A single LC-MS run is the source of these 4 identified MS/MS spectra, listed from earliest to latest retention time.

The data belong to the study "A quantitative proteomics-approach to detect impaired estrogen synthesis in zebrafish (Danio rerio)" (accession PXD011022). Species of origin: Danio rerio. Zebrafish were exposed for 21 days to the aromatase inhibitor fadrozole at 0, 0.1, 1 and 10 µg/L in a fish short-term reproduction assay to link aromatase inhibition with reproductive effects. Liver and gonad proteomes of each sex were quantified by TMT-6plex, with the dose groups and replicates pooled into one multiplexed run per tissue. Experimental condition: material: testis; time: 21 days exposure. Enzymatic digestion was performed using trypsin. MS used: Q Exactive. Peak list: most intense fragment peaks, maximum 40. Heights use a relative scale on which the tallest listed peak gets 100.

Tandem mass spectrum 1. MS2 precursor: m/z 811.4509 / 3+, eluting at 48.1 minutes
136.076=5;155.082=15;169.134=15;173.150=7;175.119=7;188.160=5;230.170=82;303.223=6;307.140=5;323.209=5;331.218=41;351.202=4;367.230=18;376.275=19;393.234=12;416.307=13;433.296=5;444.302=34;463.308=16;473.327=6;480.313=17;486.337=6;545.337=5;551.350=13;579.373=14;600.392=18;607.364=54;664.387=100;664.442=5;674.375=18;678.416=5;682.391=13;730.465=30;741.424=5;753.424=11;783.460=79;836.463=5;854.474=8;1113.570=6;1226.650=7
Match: [TMT6plex]-HIAMATPGPVLGPMSPGTTPLR isolated at M+2 (90%)
Modified residues: a TMT 6/10/11-plex tag on the N-terminus
Elemental formula: C105[13C]4H181N28[15N]O29S2
Theoretical neutral mass: 2429.3126 Da
Intensity explained: 27%
Backbone bonds with an ion: 10 of 21
Measured neutral mass: 2431.331 Da (M+2 peak)
Identified fragments: 175.119 is y1; 230.170 is tag ion; 351.202 is int(PGPV); 367.230 is b1; 480.313 is b2; 551.350 is b3; 682.391 is b4; 741.424 is y7; 753.424 is b5; 836.463 is b6-18; 854.474 is b6; 1113.570 is y11; 1226.650 is y12

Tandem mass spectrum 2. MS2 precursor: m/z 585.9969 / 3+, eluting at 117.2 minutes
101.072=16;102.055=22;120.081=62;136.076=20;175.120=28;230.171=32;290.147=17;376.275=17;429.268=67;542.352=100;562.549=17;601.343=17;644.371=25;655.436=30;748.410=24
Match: [TMT6plex]-AGALLEQAEQLLDR (90%)
Modified residues: a TMT 6/10/11-plex tag on the N-terminus
Elemental formula: C73[13C]4H131N20[15N]O25
Theoretical neutral mass: 1754.9730 Da
Intensity explained: 68%
Backbone bonds with an ion: 6 of 13
From protein: T-complex protein 1 subunit epsilon (cct5, Q6NVI6)
Measured neutral mass: 1754.969 Da
Identified fragments: 101.072 is imm. Q; 102.055 is imm. E; 175.120 is y1; 230.171 is tag ion; 290.147 is y2; 429.268 is b3; 542.352 is b4; 644.371 is y5; 655.436 is b5

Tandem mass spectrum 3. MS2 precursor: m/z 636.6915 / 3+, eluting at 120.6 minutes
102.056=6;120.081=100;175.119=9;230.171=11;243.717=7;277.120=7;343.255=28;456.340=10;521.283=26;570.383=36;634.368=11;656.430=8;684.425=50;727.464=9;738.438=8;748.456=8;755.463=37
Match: [TMT6plex]-LLNNAFEELLAFQR isolated at M+1 (99%)
Modified residues: a TMT 6/10/11-plex tag on the N-terminus
Elemental formula: C85[13C]4H140N21[15N]O24
Theoretical neutral mass: 1906.0515 Da
Intensity explained: 96%
Backbone bonds with an ion: 8 of 13
From protein: DNA replication licensing factor MCM3 (mcm3, Q5RIC5)
Measured neutral mass: 1907.053 Da (M+1 peak)
Identified fragments: 102.056 is imm. E; 120.081 is imm. F; 175.119 is y1; 230.171 is tag ion; 277.120 is int(FE); 343.255 is b1; 456.340 is b2; 521.283 is y4; 570.383 is b3; 634.368 is y5; 656.430 is a4; 684.425 is b4; 727.464 is a5; 738.438 is b5-17; 755.463 is b5

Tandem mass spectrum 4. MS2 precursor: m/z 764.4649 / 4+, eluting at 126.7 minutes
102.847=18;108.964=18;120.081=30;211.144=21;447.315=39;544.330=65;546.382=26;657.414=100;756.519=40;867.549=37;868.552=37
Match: [TMT6plex]-SINIPLPVFFIPESLSLSLPLVAK[TMT6plex] isolated at M+2 (90%)
Modified residues: a TMT 6/10/11-plex tag on the N-terminus and a TMT 6/10/11-plex tag on K24
Elemental formula: C142[13C]8H244N28[15N]2O36
Theoretical neutral mass: 3051.8394 Da
Intensity explained: 92%
Backbone bonds with an ion: 6 of 23
From protein: Apolipoprotein Bb, tandem duplicate 1 isoform X1 (apobb.1, A0A8M2B7H0)
Measured neutral mass: 3053.830 Da (M+2 peak)
Identified fragments: 120.081 is imm. F; 211.144 is int(IP); 447.315 is y2; 544.330 is b3; 546.382 is y3; 657.414 is b4; 756.519 is y5; 867.549 is b6; 868.552 is b6 M+1